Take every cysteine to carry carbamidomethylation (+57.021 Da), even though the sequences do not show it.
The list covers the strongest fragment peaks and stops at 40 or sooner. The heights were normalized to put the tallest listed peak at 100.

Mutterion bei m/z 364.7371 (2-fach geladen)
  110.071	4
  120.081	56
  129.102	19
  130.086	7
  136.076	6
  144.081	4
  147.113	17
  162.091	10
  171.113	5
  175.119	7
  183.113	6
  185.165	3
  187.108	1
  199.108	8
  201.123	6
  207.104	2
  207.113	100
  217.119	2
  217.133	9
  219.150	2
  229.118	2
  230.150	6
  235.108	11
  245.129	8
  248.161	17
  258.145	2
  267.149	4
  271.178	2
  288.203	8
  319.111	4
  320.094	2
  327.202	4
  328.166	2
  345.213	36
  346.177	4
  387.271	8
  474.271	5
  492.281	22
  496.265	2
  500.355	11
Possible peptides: unassigned

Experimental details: Digestion protease: trypsin. How were the spectra acquired? On Orbitrap Exploris 480, using HCD.